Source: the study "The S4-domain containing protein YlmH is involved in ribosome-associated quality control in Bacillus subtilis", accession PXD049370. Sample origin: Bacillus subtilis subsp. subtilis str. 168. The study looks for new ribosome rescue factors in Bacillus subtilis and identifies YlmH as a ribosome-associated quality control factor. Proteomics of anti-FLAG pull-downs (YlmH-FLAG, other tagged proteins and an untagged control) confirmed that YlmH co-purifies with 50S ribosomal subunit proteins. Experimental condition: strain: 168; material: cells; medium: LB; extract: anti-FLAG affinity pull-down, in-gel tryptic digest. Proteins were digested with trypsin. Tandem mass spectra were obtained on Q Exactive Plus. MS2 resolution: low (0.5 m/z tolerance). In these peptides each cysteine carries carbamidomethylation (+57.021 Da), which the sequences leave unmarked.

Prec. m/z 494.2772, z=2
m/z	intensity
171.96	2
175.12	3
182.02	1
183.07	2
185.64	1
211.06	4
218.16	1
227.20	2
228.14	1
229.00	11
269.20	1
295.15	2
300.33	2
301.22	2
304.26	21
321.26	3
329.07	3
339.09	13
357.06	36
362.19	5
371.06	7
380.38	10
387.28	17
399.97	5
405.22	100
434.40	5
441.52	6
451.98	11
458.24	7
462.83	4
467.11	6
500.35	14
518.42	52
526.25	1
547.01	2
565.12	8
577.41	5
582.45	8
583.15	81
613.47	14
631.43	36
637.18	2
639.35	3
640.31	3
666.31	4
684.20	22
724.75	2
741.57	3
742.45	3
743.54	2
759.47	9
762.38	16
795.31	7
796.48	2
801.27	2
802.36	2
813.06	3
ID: (fo)-TVQLLTER
ID confidence: fairly confident, 90%
Monoisotopic mass: 986.5397 Da; Intensity explained: 77%; From protein: Uncharacterized protein YabN (yabN, P37556); Protein's organism: Bacillus subtilis
Peak assignments: [(175.12, "y1"), (304.26, "y2"), (405.22, "y3"), (518.42, "y4"), (631.43, "y5"), (759.47, "y6"), (380.38, "y6(2+)"), (229.00, "b2"), (357.06, "b3"), (583.15, "b5"), (684.20, "b6"), (387.28, "y3-H2O"), (500.35, "y4-H2O"), (613.47, "y5-H2O"), (741.57, "y6-H2O"), (742.45, "y6-NH3"), (211.06, "b2-H2O"), (339.09, "b3-H2O"), (666.31, "b6-H2O"), (795.31, "b7-H2O"), (329.07, "a3")]